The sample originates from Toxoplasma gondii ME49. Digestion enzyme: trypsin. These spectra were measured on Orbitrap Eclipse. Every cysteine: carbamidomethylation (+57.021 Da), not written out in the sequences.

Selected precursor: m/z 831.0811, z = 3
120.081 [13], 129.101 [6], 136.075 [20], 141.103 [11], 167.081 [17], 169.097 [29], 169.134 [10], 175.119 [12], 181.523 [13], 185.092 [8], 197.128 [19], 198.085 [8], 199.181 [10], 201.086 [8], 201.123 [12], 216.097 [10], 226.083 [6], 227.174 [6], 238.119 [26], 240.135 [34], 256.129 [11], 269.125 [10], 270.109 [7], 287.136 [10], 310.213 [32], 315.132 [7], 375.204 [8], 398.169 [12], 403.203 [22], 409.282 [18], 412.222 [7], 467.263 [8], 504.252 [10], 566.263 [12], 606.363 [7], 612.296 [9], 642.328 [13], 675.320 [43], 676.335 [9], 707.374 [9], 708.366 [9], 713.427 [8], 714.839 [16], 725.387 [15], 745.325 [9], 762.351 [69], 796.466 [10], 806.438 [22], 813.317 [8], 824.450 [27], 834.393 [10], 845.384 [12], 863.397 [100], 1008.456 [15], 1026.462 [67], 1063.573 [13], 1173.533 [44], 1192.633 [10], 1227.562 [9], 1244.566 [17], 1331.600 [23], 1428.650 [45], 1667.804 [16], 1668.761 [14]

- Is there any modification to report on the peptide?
  No reportable modification.

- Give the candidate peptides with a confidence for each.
  EASQPVLVPAAPSAFYTSGNTGGNR
Reliability: 99%

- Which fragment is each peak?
  y1 (175.12), y4 (403.20), y5 (504.25), y7 (675.32), y8 (762.35), y9 (863.40), y10 (1026.46), y11 (1173.53), y12 (1244.57), y13 (1331.60), y14 (1428.65), y14++ (714.84), y17 (1667.80), y17++ (834.39), b2 (201.09), b6 (612.30), b7 (725.39), b8 (824.45), b11 (1063.57), y8-NH3 (745.33), y9-H2O (845.38), y10-H2O (1008.46), b3-H2O (270.11), b4-H2O (398.17), b7-H2O (707.37), b7-NH3 (708.37), b8-H2O (806.44), internal PA-CO (141.10), internal PS-H2O (167.08), internal PA (169.10), internal PV-CO (169.13), internal PS (185.09), internal PV (197.13), internal SQ-H2O (198.09), internal SQ (216.10), internal APS-H2O (238.12), internal PAA (240.14), internal APS (256.13), internal ASQ-H2O (269.13), internal ASQ (287.14), internal PVL (310.21), internal PVLV (409.28), internal SQPV (412.22), internal PSAFY (566.26), immonium F (120.08), immonium Y (136.08)